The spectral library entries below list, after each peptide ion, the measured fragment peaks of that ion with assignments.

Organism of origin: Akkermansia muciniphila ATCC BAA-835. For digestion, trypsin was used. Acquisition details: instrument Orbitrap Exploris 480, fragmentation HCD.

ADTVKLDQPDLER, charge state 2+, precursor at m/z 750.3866
- 110.071   15
- 120.081   8
- 129.102   63
- 136.062   29
- 147.113   6
- 155.081   6
- 173.129   25 = int. TV-CO
- 175.119   28 = y1
- 185.164   10
- 201.123   10 = int. TV
- 228.135   7
- 270.108   25 = b3-H2O
- 285.155   6
- 288.119   46 = b3
- 319.173   10
- 341.183   11
- 348.070   9
- 359.192   10 = a4
- 369.178   24 = b4-H2O
- 387.188   11 = b4
- 417.246   24 = y3
- 554.251   6
- 557.299   47 = y9²⁺
- 564.234   9
- 606.832   10 = y10²⁺
- 610.352   8 = b6-H2O
- 628.368   18 = b6
- 629.325   40 = y5
- 640.823   17
- 641.324   21
- 649.828   83
- 657.357   20 = y11²⁺
- 685.377   27
- 714.867   8 = y12²⁺
- 732.373   7
- 732.888   9
- 733.356   9
- 740.363   11 = y6-NH3
- 741.384   33 = parent-H2O²⁺
- 743.395   14 = b7
- 744.069   7
- 744.731   7
- 757.384   45 = y6
- 786.424   17
- 835.714   7
- 853.415   8
- 871.451   12 = b8
- 872.409   73 = y7
- 915.459   15
- 924.444   12
- 950.946   7
- 951.465   10
- 985.495   100 = y8
- 1001.492   10
- 1002.482   11
- 1043.530   8
- 1083.536   6 = b10
- 1109.556   11
- 1113.588   67 = y9
- 1115.573   14
- 1180.516   6
- 1201.591   8
- 1212.649   7 = y10
- 1298.652   10
How sure: high

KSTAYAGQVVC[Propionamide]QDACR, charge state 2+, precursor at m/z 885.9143
- 101.107   7 = a1
- 129.102   40
- 136.076   7 = Imm-Y
- 155.118   6
- 175.118   10 = y1
- 198.124   8 = b2-H2O
- 216.134   9 = b2
- 242.114   8 = int. STA-H2O
- 247.144   7
- 260.125   5 = int. STA
- 269.161   4
- 278.128   4 = y2
- 287.172   4
- 317.182   7 = b3
- 336.156   8 = int. TAY
- 349.165   35 = y3
- 360.226   7 = a4
- 370.208   8 = b4-H2O
- 388.219   21 = b4
- 407.193   5 = int. TAYA
- 423.182   6
- 464.193   12 = y4
- 506.263   5
- 515.262   5
- 523.287   15 = a5
- 533.272   10 = b5-H2O
- 551.283   25 = b5
- 592.253   12 = y5
- 594.329   11 = a6
- 604.309   8 = b6-H2O
- 622.319   31 = b6
- 679.341   8 = b7
- 692.321   4
- 730.333   7
- 766.297   50 = y6
- 807.402   13 = b8
- 844.417   4
- 864.413   5
- 865.366   49 = y7
- 867.358   7
- 867.912   6
- 868.418   17
- 868.903   7
- 869.406   10
- 876.913   18 = parent-H2O²⁺
- 877.408   36 = parent-NH3²⁺
- 889.446   4 = b9-NH3
- 906.469   15 = b9
- 964.436   38 = y8
- 988.508   4 = b10-NH3
- 1005.536   17 = b10
- 1075.478   5
- 1092.489   18 = y9
- 1132.494   5 = y10-NH3
- 1149.513   100 = y10
- 1203.537   5
- 1220.551   89 = y11
- 1383.616   55 = y12
- 1422.678   8 = b13
- 1454.662   20 = y13
- 1555.689   11 = y14
- 1556.710   14
- 1642.731   18 = y15
- 1644.700   7
How sure: fairly high

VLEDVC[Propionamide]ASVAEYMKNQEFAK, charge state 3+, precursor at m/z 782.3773
- 100.076   16
- 110.071   21
- 120.081   21 = Imm-F
- 129.102   47 = y1-H2O
- 136.076   100 = Imm-Y
- 145.097   21
- 147.058   9
- 159.113   14
- 171.113   18
- 173.092   15
- 175.119   13
- 183.149   15
- 185.165   53 = a2
- 199.108   23
- 213.087   12
- 213.160   26 = b2
- 358.161   8 = int. LED
- 362.171   24
- 387.271   10
- 457.230   10 = b4
- 499.780   10
- 571.320   19
- 572.333   16
- 581.392   15
- 602.358   96
- 619.018   13
- 630.394   9
- 683.890   66
- 700.365   9
- 732.416   27
- 736.360   9 = y6
- 743.482   9
- 760.926   10
- 772.878   10 = y13²⁺
- 773.373   11 = y13²⁺+i
- 773.932   19
- 801.492   13
- 808.391   12 = y14²⁺
- 822.951   23
- 864.458   10 = y7
- 870.451   10
- 879.495   11
- 895.416   29 = y15²⁺
- 900.559   9
- 903.362   14
- 906.547   15
- 927.501   10
- 928.021   45
- 944.950   9 = y16²⁺
- 945.455   12 = y16²⁺+i
- 955.976   26
- 980.771   13
- 993.575   30
- 1002.465   12 = y17²⁺
- 1028.613   11
- 1049.027   11
- 1066.992   20 = y18²⁺
- 1106.663   16
- 1158.558   9 = y9
- 1203.709   98
- 1268.705   22
- 1287.609   8 = y10
- 1358.642   16 = y11
- 1366.776   22
How sure: fairly high